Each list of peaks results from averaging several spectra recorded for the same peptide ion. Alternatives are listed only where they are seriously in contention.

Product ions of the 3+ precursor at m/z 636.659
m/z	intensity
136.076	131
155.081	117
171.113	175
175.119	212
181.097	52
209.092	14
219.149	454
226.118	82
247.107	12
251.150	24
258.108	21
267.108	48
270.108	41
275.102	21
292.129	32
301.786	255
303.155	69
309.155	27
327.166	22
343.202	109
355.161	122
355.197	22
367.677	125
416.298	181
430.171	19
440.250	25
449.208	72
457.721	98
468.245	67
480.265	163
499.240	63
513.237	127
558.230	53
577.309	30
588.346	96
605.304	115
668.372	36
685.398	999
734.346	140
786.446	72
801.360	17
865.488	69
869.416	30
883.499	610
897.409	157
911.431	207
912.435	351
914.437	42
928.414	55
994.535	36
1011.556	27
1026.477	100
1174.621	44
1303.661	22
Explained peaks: {"Imm-Y": 136.076, "b2": 155.081, "y1": 175.119, "b3": 226.118, "int(IH)": 251.150, "int(GAE)": 258.108, "int(HE)": 267.108, "int(PGD)": 270.108, "int(YQ)": 292.129, "b6^2": 303.155, "a4": 327.166, "y6^2": 343.202, "b4": 355.161, "b7^2": 367.677, "y3": 416.298, "int(HEY)": 430.171, "a5": 440.250, "b8^2": 449.208, "b5": 468.245, "b9^2": 513.237, "int(HEYQ)": 558.230, "a6": 577.309, "y5": 588.346, "b6": 605.304, "y6-NH3": 668.372, "y6": 685.398, "b7": 734.346, "y7": 786.446, "y8-H2O": 865.488, "a8": 869.416, "y8": 883.499, "b8": 897.409, "y9-NH3": 994.535, "y9": 1011.556, "y10": 1174.621, "y11": 1303.661}
Assignment: PGAEIHEYQPTPGDIKR, probability 99%
Modifications: none; Elemental formula: C84H130N24O27; Theoretical neutral mass: 1906.9537 Da; Intensity explained: 66%; Stretches of unproven order: P1-G2, G13-D14, I15-K16

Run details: The biological material was derived from Escherichia coli. Peptides were fragmented with HCD.